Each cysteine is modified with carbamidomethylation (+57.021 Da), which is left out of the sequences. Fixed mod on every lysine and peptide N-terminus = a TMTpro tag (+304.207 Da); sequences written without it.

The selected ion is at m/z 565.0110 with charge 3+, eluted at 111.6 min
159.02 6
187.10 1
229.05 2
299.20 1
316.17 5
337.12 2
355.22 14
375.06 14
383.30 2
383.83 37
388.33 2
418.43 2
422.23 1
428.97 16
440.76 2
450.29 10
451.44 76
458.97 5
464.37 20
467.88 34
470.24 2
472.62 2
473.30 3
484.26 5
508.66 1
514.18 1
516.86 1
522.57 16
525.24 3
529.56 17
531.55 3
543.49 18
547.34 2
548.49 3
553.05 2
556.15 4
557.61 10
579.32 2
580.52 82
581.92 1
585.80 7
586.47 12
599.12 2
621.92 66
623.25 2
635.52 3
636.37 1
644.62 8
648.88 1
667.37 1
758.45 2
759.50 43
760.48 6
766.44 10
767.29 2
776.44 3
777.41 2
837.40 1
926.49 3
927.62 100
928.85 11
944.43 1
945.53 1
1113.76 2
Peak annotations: 451.44 y1, 580.52 y2, 766.44 y3, 383.83 y3++, 467.88 y5++, 525.24 y6++, 418.43 b1, 531.55 b2, 644.62 b3, 759.50 b4, 428.97 b5++, 927.62 b6, 464.37 b6++, 1113.76 b7, 557.61 b7++, 621.92 b8++, 458.97 y5-H2O++, 548.49 b7-H2O++, 159.02 Imm-W, 760.48 b4 isotope, 767.29 y3 isotope
Candidate sequences:
1. LLLDPAWEK [0.99]
Mods: only the fixed ones
Theoretical neutral mass: 1692.0107 Da
Precursor mass error: +0.3 ppm
Backbone bonds with an ion: 8 of 8
Measured neutral mass: 1692.011 Da
Cleavage: one end was not made by the enzyme

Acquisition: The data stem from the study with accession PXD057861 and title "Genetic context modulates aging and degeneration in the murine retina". Source species: Mus musculus. Enzyme: trypsin. MS/MS on Orbitrap Eclipse, fragmentation by CID. Fragment tolerance: 0.5 m/z.